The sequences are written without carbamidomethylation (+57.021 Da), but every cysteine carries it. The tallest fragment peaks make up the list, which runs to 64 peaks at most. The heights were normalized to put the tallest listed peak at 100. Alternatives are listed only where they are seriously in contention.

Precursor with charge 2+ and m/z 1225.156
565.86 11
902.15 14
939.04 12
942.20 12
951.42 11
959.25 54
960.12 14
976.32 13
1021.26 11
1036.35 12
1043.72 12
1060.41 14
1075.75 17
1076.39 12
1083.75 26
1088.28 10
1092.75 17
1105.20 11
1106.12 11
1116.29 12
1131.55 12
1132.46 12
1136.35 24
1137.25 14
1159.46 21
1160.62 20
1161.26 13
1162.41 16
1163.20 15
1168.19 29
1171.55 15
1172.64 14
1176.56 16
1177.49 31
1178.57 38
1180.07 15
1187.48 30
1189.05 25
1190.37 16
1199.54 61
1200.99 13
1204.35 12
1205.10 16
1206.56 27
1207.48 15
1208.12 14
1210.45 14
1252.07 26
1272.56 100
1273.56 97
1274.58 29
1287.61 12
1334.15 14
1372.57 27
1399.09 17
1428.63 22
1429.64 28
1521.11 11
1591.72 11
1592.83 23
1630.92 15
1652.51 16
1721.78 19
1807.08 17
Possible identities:
1. WTGISALEYGVPVTLIGEAVFAR, 90%
Modified residues: none
Formula: C115H177N27O32
Calculated mass: 2448.3053 Da
Intensity explained: 24%
Backbone bonds with an ion: 4 of 22
What each peak is: 1272.56 y12, 1273.56 y12 M+1, 1177.49 b11, 1428.63 y14, 1159.46 b11-H2O, 1060.41 b10-H2O, 1076.39 y10, 1021.26 b9, 1591.72 y15

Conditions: Sample species: Pieris rapae rapae. Sample details: health: wild-caught adult male. Proteolytic enzyme: trypsin. The mass spectrometer used was Orbitrap Fusion Lumos, with CID as the fragmentation method. Fragment masses are of low resolution, good to about 0.5 m/z.